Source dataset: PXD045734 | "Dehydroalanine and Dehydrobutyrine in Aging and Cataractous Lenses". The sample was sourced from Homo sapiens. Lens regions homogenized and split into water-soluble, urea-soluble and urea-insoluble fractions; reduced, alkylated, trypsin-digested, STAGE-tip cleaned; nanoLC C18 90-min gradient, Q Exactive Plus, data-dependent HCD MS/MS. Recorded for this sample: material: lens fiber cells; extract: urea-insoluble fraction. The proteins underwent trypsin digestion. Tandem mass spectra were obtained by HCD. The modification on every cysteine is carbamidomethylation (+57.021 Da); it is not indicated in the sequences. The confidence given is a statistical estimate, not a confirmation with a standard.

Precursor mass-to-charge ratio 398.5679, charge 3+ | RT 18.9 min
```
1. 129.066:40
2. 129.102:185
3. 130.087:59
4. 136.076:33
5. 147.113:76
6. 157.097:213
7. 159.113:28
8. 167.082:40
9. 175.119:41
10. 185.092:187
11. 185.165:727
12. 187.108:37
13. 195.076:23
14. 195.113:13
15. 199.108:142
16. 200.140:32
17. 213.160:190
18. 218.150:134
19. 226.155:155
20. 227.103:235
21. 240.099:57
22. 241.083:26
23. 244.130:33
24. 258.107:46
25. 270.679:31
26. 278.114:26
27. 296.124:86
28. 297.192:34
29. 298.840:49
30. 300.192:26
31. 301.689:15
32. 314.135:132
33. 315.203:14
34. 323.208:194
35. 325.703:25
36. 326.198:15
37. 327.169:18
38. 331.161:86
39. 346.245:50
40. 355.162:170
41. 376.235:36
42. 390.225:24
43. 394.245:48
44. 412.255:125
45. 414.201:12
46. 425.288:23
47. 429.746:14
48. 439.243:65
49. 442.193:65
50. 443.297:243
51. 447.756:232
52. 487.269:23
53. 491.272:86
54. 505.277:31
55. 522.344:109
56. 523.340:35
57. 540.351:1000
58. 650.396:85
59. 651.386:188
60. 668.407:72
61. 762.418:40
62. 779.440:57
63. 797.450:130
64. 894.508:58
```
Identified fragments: y1 +K (147.11); y2 +A (218.15); y3 +K (346.25); y4 +P (443.30); y5 +P (540.35); y5^2 (270.68); y6 +Q (668.41); y7 +E (797.45); y8 +P (894.51); y8^2 (447.76); y8^3 (298.84); y9^2 +S (491.27); b2 +LV (213.16); b3 +S (300.19); y1-H2O (129.10); y1-NH3 (130.09); y2-H2O (200.14); y4-H2O (425.29); y6-NH3 (651.39); y6-NH3^2 (326.20); y7-H2O (779.44); y7-H2O^2 (390.23); y8-NH3^2 (439.24); a2 (185.17); internal SP-CO (157.10); internal VS-CO (159.11); internal SP-H2O (167.08); internal SP (185.09); internal VS (187.11); internal PP (195.11); internal PE-CO (199.11); internal PK (226.16); internal PE (227.10); internal EQ-H2O (240.10); internal EQ (258.11); internal SPE-H2O (296.12); internal PKA (297.19); internal SPE (314.14); internal PPK (323.21); internal PEQ (355.16); internal PPKA (394.25); internal SPEQ (442.19)
Call: LVSPEQPPKAK 99%
PTMs: none
Calculated mass: 1192.6816 Da
Error: +0.2 ppm
Intensity explained: 86%
Bond coverage: 9 of 10
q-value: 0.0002
Taxon: Homo sapiens
Measured neutral mass: 1192.682 Da
Residues the ladder does not order: L1-V2